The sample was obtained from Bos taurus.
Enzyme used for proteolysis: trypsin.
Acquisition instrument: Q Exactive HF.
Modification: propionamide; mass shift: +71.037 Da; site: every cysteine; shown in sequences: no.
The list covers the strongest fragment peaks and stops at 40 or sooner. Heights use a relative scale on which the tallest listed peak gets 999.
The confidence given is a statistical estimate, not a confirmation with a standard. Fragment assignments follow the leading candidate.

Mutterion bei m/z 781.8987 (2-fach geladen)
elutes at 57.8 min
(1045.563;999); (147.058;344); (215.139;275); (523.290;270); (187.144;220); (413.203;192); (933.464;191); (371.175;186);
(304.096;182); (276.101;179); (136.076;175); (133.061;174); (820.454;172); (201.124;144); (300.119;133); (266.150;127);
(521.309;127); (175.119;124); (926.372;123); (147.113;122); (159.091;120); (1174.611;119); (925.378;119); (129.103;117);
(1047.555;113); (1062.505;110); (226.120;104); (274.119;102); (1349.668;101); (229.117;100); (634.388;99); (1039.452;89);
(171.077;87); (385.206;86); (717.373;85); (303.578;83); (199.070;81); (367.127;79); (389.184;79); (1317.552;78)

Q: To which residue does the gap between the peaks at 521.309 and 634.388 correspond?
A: Observed 113.079, residue mass 113.084, matched to leucine or isoleucine (L/I).

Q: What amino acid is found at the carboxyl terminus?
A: Residue: lysine (K).

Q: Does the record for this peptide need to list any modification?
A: No, none to report.

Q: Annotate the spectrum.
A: 147.113 y1 +K, 521.309 y4 +NFL, 634.388 y5 +I, 820.454 y7 +GE, 1045.563 y9 +PQ, 523.290 y9++, 1174.611 y10 +E, 215.139 b2 +IT, 389.184 b3 +C, 129.103 y1-H2O, 371.175 b3-H2O, 187.144 a2, 226.120 internal PQ, 276.101 internal TC, 304.096 internal CE

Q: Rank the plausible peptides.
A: ITCEPQGEINFLK
Reliability: 0.99

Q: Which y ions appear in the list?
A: y1, y4, y5, y7, y9 and y10.

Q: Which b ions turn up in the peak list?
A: b2 and b3.

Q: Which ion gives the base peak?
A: What appears at m/z 1045.563 is y9, namely the last 9 residues (PQGEINFLK), charge 1+.